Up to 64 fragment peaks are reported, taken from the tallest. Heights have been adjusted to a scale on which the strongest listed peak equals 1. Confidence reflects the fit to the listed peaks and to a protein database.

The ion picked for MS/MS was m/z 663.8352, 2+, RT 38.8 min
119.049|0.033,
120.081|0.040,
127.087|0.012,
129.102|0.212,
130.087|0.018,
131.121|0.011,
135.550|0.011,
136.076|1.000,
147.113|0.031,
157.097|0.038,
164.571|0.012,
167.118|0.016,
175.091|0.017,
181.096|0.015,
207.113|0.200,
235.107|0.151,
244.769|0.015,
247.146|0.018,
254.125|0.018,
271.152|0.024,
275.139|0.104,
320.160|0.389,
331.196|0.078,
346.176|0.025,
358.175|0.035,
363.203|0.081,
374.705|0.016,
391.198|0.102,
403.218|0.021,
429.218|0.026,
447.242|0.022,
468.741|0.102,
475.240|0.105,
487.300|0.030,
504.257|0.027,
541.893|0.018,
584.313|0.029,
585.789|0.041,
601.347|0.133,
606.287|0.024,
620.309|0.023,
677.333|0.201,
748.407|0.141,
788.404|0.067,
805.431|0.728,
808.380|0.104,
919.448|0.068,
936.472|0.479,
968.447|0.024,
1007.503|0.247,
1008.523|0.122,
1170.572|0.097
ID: [+43.0058]-IYAMGFNRPSK (confident, 99%)
Modified residues: carbamylation on the N-terminus
Chemical formula: C59H91N17O16S
Error: +0.6 ppm
Intensity explained: 84%
Bonds covered: 9 of 10
Source protein: ATP-dependent RNA helicase DDX25 (DDX25, Q9UHL0)
Organism: Homo sapiens
Observed mass: 1325.656 Da
Fragment matches:
Y immonium: 136.08
y7: 805.43
y8: 936.47
b2: 320.16
y9: 1007.50
a1: 129.10
int. YA-CO: 207.11
int. YA: 235.11
y6: 748.41
y5: 601.35
int. GFNR: 475.24
b3: 391.20
y8(2+): 468.74
y10: 1170.57
a3: 363.20
y3: 331.20
y8-NH3: 919.45
y7-NH3: 788.40
y10(2+): 585.79
F immonium: 120.08
b1: 157.10
y1: 147.11
y4: 487.30
y5-NH3: 584.31
y9(2+): 504.26
int. NR: 271.15
y7(2+): 403.22
y1-NH3: 130.09
y6(2+): 374.71

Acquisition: Organism: Homo sapiens. Ion dissociation was performed by HCD.